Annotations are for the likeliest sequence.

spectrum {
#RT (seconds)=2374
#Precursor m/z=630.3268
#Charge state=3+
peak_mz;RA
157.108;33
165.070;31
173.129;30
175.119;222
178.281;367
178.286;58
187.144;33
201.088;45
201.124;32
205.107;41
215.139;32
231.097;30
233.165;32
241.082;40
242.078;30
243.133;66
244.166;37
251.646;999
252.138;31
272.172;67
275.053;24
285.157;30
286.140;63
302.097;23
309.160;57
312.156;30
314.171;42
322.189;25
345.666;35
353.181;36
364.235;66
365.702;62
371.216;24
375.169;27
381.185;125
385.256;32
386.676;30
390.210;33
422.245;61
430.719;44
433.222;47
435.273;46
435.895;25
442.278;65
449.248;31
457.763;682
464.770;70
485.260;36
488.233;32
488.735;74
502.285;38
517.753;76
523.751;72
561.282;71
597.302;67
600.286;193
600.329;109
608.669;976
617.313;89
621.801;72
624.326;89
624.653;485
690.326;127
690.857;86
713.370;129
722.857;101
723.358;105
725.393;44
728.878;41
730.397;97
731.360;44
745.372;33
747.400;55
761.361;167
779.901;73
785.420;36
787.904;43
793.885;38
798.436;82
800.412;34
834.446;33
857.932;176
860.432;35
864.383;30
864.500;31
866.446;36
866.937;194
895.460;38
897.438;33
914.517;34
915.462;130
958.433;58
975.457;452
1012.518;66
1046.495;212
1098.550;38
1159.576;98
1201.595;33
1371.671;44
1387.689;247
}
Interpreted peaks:
175.119  y1 +R
502.285  y4 +NGR
251.646  y4++
617.313  y5 +D
309.160  y5++
730.397  y6 +L
365.702  y6++
422.245  y7++ +L
914.517  y8 +A
457.763  y8++
866.937  y15++
761.361  b6
381.185  b6++
860.432  b7 +V
430.719  b7++
975.457  b8 +D
488.233  b8++
1046.495  b9 +A
523.751  b9++
1159.576  b10 +L
1387.689  b12 +LD
857.932  b15++ +NGR
157.108  y1-H2O
371.216  y3-NH3
485.260  y4-NH3
243.133  y4-NH3++
600.286  y5-NH3
713.370  y6-NH3
449.248  y8-NH3++
1012.518  y9-NH3
958.433  b8-NH3
624.326  parent-H2O+++
624.653  parent-NH3+++
286.140  int VDA
Proposed peptides:
#1 RM[+15.9949]LQESVDALLDNGRR (prob. 99%)
Modifications: oxidation on M2; Molecular formula: C76H133N27O27S; Calculated monoisotopic mass: 1887.9585 Da; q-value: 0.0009

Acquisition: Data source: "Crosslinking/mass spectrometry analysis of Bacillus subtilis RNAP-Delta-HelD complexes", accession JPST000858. Recorded for this sample: organism: Bacillus subtilis; material: purified RNA polymerase complex; genotype: RNAP from helD and rpoE (delta) deletion strain; treatment: none (RNAP alone); extract: SEC-enriched crosslinked peptides; fraction: SEC fraction 9. Enzyme: trypsin. Spectra from Orbitrap Fusion Lumos.